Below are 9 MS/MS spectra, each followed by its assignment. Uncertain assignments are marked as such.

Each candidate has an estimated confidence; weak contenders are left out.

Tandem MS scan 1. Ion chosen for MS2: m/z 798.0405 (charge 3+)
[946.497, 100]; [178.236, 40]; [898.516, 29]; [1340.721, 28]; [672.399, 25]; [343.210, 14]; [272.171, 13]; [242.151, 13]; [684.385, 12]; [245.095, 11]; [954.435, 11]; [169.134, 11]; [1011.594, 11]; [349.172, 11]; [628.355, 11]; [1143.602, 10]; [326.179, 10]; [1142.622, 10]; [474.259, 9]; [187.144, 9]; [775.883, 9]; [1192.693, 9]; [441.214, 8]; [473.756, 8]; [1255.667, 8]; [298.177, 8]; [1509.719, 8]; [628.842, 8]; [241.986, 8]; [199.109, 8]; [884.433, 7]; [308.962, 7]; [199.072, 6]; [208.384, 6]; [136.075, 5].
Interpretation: ESEGSC[Carbamidomethyl]GSELTPM[Oxidation]LTLNNLPAR (60%)
Neutral mass: 2391.100 Da
Annotation:
- 199.072: b2-18
- 326.179: y3-17
- 343.210: y3
- 628.355: y11(2+)
- 684.385: y6
- 898.516: y8
- 1011.594: y9
- 1255.667: y11

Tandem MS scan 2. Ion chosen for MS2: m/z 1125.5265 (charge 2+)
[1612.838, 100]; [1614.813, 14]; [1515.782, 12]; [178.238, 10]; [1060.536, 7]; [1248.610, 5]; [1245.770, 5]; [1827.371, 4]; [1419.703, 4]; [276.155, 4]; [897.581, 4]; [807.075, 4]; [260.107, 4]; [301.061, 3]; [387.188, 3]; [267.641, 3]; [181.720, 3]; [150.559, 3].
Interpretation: QMSM[Oxidation]GSPPGLTSPLNMSIEEK (80%); or QM[Oxidation]SMGSPPGLTSPLNMSIEEK (5%)
The site of the modification is ambiguous.
Neutral mass: 2249.038 Da
Annotation (first sequence):
- 260.107: b2
- 276.155: y2
- 387.188: y3-18
- 1060.536: y9
- 1248.610: y11
- 1515.782: y14
- 1612.838: y15

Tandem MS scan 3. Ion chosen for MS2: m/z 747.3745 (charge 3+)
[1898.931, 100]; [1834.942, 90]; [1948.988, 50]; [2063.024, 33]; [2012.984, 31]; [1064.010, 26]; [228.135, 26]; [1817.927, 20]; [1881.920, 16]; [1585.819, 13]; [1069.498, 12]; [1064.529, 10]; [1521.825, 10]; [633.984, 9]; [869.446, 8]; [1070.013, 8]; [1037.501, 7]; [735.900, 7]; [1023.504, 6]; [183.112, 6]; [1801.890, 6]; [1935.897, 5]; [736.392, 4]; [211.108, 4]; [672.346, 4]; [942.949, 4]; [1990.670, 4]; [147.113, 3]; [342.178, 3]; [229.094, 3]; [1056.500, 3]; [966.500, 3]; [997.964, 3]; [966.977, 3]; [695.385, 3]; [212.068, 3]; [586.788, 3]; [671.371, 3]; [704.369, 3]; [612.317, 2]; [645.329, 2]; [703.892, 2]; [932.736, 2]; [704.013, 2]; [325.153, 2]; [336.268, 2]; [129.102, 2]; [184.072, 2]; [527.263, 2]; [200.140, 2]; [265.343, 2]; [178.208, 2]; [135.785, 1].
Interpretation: INNPTDDENPRRPNIM[Oxidation]SIK (90%)
Cleavages seen: 8 of 18; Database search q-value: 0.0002; Neutral mass: 2239.102 Da; Residues the ladder does not order: T5-D6, N9-I18
Annotation:
- 129.102: y1-18
- 147.113: y1
- 200.140: a2
- 211.108: b2-17
- 228.135: b2
- 229.094: int(NN)
- 325.153: b3-17
- 342.178: b3
- 671.371: y11(2+)
- 704.369: y6-17
- 735.900: y12(2+)
- 1064.010: y18(2+)
- 1585.819: y13
- 1801.890: y15
- 1834.942: y16-64
- 1881.920: y16-17
- 1898.931: y16
- 1948.988: y17-64
- 2012.984: y17
- 2063.024: y18-64

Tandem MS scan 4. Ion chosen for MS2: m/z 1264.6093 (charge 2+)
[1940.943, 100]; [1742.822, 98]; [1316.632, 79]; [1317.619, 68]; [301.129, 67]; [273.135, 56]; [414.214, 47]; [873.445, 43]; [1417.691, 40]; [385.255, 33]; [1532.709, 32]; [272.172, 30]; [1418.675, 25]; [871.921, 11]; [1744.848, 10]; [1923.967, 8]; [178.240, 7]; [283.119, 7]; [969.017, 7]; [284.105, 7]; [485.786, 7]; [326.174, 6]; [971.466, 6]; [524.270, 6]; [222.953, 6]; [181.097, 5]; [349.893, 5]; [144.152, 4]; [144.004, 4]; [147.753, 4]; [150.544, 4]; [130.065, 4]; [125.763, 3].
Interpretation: NWISSPTPLDTPMNTPEFDIPR (90%)
Cleavages seen: 10 of 21; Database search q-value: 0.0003; Neutral mass: 2527.204 Da; Residues the ladder does not order: N1-W2, P6-T7, P8-L9, P12-T15, P16-D19, P21-R22
Annotation:
- 272.172: y2
- 273.135: a2
- 283.119: b2-18
- 284.105: b2-17
- 301.129: b2
- 326.174: int(PLD)
- 385.255: y3
- 414.214: b3
- 524.270: int(PTPLD)
- 871.921: y15(2+)
- 873.445: y7
- 1316.632: y11
- 1417.691: y12
- 1532.709: y13
- 1742.822: y15
- 1940.943: y17

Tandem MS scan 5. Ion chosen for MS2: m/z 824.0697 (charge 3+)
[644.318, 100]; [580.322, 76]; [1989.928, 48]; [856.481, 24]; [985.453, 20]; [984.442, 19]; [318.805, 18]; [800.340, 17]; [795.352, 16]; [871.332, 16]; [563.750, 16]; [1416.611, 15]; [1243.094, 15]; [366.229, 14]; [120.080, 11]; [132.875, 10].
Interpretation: GPEQLC[Carbamidomethyl]DALTDSEVVVIPAGM[Oxidation]PR (60%)
Neutral mass: 2469.187 Da
Annotation:
- 580.322: y6-64
- 644.318: y6
- 856.481: y8
- 984.442: b9
- 985.453: b9 13C
- 1416.611: b13

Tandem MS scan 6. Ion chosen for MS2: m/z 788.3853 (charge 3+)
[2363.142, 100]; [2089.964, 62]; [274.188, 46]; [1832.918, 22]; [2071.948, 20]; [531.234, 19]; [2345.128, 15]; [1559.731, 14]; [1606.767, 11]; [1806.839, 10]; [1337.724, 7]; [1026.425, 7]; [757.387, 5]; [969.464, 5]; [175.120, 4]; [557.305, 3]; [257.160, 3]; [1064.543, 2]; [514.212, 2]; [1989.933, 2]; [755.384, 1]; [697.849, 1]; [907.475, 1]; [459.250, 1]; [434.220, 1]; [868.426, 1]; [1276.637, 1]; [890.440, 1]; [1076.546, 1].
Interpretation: QMRDPPEGDVIRPDAEPADVR (90%)
Cleavages seen: 9 of 20; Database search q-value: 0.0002; Neutral mass: 2362.134 Da; Residues the ladder does not order: Q1-D4, P6-E7, G8-D9, V10-R12, P13-D14, A15-E16, P17-D19
Annotation:
- 175.120: y1
- 257.160: y2-17
- 274.188: y2
- 514.212: b4-17
- 531.234: b4
- 557.305: y5
- 697.849: b12(2+)
- 755.384: y14(2+)
- 757.387: y7
- 868.426: y16(2+)
- 969.464: y9
- 1026.425: b9
- 1337.724: y12
- 1606.767: b14
- 1806.839: b16
- 1832.918: y17
- 2071.948: b19-18
- 2089.964: b19
- 2363.142: prec

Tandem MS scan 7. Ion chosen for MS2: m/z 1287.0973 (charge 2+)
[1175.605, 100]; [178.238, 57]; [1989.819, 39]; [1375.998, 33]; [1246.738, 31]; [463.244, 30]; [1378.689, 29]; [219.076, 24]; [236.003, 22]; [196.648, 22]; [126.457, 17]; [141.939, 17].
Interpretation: M[Oxidation]ATTETEDTTVTTPIEMLETTNK (60%)
Neutral mass: 2572.180 Da
Annotation:
- 219.076: b2
- 463.244: y4
- 1175.605: y10

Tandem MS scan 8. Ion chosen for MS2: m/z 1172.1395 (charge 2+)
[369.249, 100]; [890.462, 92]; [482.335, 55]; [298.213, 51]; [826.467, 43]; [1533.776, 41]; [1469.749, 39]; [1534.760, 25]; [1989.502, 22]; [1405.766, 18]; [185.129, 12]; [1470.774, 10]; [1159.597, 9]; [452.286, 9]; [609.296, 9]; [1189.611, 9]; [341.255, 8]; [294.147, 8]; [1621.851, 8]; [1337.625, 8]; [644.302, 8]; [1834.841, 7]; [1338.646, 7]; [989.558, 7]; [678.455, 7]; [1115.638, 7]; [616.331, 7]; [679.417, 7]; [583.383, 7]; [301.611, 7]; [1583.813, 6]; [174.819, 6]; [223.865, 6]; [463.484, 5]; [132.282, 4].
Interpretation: AIIAIITNPVNSM[Oxidation]VPIASEVM[Oxidation]K (90%)
Cleavages seen: 9 of 21; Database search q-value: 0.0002; Neutral mass: 2342.264 Da; Residues the ladder does not order: A1-I2, I6-N8, P9-V10, N11-V14, P15-A17, S18-V20, M21-K22
Annotation:
- 185.129: b2
- 294.147: y2
- 298.213: b3
- 341.255: a4
- 369.249: b4
- 482.335: b5
- 609.296: y5
- 616.331: y6-64
- 678.455: b7-18
- 826.467: y8-64
- 890.462: y8
- 1159.597: y11-64
- 1337.625: y12
- 1533.776: y14
- 1583.813: y15-64

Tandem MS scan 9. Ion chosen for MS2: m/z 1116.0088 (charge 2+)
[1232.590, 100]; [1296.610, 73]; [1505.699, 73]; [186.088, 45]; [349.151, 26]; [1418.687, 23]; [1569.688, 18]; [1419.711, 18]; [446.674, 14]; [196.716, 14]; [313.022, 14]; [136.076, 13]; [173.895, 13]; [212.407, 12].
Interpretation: ANYVDVSGEPQFM[Oxidation]ETMQLR (35%); or ANYVDVSGEPQFMETM[Oxidation]QLR (25%)
The site of the modification is ambiguous.
Neutral mass: 2230.003 Da
Annotation (first sequence):
- 136.076: Imm-Y
- 186.088: b2
- 349.151: b3
- 1296.610: y10
- 1505.699: y13-64
- 1569.688: y13

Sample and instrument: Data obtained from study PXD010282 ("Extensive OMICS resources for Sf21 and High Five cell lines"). Organisms in this study: Spodoptera frugiperda and Trichoplusia ni. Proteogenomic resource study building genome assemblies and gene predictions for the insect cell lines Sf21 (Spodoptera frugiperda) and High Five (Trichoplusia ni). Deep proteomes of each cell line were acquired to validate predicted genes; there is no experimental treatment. Proteins were subjected to digestion with trypsin. These are deconvoluted peaks, so an ion of higher charge, the precursor included, can appear at its 1+ m/z.